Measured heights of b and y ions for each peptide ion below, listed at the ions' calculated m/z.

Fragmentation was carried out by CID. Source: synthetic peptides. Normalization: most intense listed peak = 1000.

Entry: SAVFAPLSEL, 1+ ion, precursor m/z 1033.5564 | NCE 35
348.1765[20] y3
476.2504[20] b5
558.3134[1000] y5
573.3031[20] b6
629.3505[210] y6
686.3872[110] b7
773.4192[180] b8
776.4189[150] y7
875.4873[50] y8
902.4618[490] b9

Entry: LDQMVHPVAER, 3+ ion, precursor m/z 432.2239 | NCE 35
229.1183[170] b2
237.6372[20] y4++
286.1635[110] y5++
354.6930[260] y6++
357.1768[50] b3
362.6760[20] b6++
375.1987[30] y3
404.2272[190] y7++
411.2024[30] b7++
469.7475[190] y8++
474.2671[10] y4
488.2173[20] b4
533.7767[1000] y9++
571.3198[120] y5
587.2858[50] b5
591.2902[430] y10++
708.3787[30] y6
724.3447[30] b6

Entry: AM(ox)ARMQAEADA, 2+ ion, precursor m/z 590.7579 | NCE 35
219.0798[30] b2
276.1190[10] y3
290.1169[20] b3
388.6807[20] b7++
405.1616[20] y4
446.2180[80] b4
453.2020[20] b8++
476.1987[100] y5
481.7216[80] y9++
488.7206[70] b9++
546.2341[1000] b10++
555.2393[60] y10++
577.2585[60] b5
604.2573[190] y6
705.3171[130] b6
735.2978[30] y7
776.3542[20] b7
891.3989[120] y8
905.3968[20] b8
962.4360[150] y9
976.4339[20] b9

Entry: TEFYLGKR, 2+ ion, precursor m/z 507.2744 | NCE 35
175.1190[90] y1
231.0975[460] b2
303.2139[40] y2
360.2354[440] y3
378.1660[200] b3
392.2292[1000] y6++
456.7505[90] y7++
473.3195[410] y4
541.2293[60] b4
636.3828[530] y5
654.3134[30] b5
783.4512[900] y6
912.4938[10] y7

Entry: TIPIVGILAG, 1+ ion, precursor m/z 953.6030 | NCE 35
524.3442[62] b5
529.3344[125] y6
581.3657[94] b6
694.4498[406] b7
739.4713[1000] y8
807.5339[344] b8
878.5710[812] b9

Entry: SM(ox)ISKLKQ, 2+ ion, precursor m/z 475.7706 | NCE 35
147.0764[217] y1
235.0747[406] b2
275.1714[174] y2
348.1588[217] b3
358.7369[58] y6++
388.2554[275] y3
402.7360[43] b7++
432.2546[522] y7++
435.1908[377] b4
516.3504[58] y4
563.2858[87] b5
603.3824[667] y5
676.3698[333] b6
716.4665[898] y6
804.4648[1000] b7

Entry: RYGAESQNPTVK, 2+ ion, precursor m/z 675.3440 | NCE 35
246.1812[90] y2
320.1717[20] b2
347.2289[30] y3
377.1932[10] b3
396.6854[20] b7++
444.2816[280] y4
448.2303[70] b4
453.7068[80] b8++
502.2332[20] b9++
552.7571[70] b10++
558.3246[70] y5
577.2729[210] b5
602.2913[20] b11++
664.3049[60] b6
773.4152[150] y7
792.3635[270] b7
906.4064[1000] b8
1003.4592[10] b9
1030.5164[30] y10
1104.5068[210] b10
1193.5797[60] y11
1203.5753[380] b11

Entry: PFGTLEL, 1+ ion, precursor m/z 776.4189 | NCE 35
245.1284[40] b2
261.1445[20] y2
302.1499[140] b3
374.2286[20] y3
403.1976[190] b4
475.2762[20] y4
516.2817[280] b5
532.2977[70] y5
645.3243[1000] b6
679.3661[50] y6

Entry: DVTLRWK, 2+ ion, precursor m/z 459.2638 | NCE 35
147.1128[30] y1
215.1026[180] b2
301.6923[10] y4++
316.1503[100] b3
333.1921[90] y2
352.2161[750] y5++
401.7503[640] y6++
429.2344[10] b4
489.2932[150] y3
585.3355[150] b5
602.3773[280] y4
703.4250[1000] y5
771.4148[120] b6

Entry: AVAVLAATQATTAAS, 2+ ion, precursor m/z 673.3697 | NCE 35
242.1499[62] b3
341.2183[250] b4
349.1718[187] y4
450.2195[312] y5
454.3024[500] b5
521.2566[312] y6
525.3395[812] b6
596.3766[1000] b7
649.3151[250] y7
697.4243[500] b8
750.3629[875] y8
821.4000[500] y9
825.4828[437] b9
892.4371[437] y10
896.5200[625] b10
997.5677[812] b11
1005.5211[312] y11
1098.6154[250] b12
1169.6525[563] b13

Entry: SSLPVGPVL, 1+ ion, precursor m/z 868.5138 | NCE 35
328.2231[40] y3
385.2445[100] y4
484.3130[60] y5
541.2980[60] b6
581.3657[1000] y6
694.4498[120] y7
737.4192[280] b8